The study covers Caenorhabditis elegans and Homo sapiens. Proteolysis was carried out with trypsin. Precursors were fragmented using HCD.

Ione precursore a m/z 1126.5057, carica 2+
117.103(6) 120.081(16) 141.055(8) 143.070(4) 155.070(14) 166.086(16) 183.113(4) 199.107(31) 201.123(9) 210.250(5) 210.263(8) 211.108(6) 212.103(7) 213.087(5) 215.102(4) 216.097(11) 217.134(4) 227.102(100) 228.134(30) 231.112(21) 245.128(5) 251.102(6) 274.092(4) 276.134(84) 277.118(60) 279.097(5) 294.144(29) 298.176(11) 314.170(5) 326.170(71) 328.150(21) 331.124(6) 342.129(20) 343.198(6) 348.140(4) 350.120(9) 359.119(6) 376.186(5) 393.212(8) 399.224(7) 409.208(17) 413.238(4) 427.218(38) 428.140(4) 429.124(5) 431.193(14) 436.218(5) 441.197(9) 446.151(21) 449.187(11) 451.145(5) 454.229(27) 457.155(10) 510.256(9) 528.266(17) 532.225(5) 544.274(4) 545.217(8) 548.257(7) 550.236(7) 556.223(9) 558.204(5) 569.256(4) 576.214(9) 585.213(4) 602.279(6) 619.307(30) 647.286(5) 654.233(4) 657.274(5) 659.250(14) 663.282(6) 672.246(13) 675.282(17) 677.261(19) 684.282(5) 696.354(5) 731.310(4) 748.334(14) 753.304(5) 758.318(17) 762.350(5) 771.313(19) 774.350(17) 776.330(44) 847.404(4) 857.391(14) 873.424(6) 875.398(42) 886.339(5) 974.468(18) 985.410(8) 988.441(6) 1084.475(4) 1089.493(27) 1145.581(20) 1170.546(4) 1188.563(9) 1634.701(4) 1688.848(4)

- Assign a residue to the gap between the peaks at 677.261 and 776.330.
  The step is 99.069; valine (V) has residue mass 99.068 and matches it.

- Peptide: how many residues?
  20 residues in total.

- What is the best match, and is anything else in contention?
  {"TPEVTC[Methylthio]VVVDVSQDDPEVQF": "confident, 99%"}

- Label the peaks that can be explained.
  120.08 = Imm-F | 166.09 = y1 | 199.11 = b2 | 276.13 = y2-H2O | 277.12 = y2-NH3 | 294.14 = y2 | 314.17 = VVD internal | 326.17 = PEV internal | 328.15 = b3 | 331.12 = SQD internal | 342.13 = DPE internal | 348.14 = C[Methylthio]VV internal | 350.12 = VTC[Methylthio] internal | 359.12 = QDD internal | 376.19 = y3-NH3 | 393.21 = y3 | 399.22 = a4 | 409.21 = b4-H2O | 413.24 = VVVD internal | 427.22 = b4 | 441.20 = DPEV internal | 446.15 = SQDD internal | 449.19 = VTC[Methylthio]V internal | 454.23 = PEVQ internal | 457.16 = DDPE internal | 510.26 = b5-H2O | 528.27 = b5 | 576.21 = PEVTC[Methylthio] internal | 602.28 = y5-NH3 | 619.31 = y5 | 659.25 = b6-H2O | 675.28 = PEVTC[Methylthio]V internal | 677.26 = b6 | 748.33 = a7 | 758.32 = b7-H2O | 776.33 = b7 | 847.40 = a8 | 857.39 = b8-H2O | 875.40 = b8 | 974.47 = b9 | 1089.49 = b10 | 1170.55 = b11-H2O | 1188.56 = b11

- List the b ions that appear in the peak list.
  b2, b3, b4, b5, b6, b7, b8, b9, b10 and b11.

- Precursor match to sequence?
  Calc. m/z 1126.5085, error -2.5 ppm.

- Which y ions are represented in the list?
  y1, y2, y3 and y5.

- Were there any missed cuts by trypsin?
  Missed sites: 0.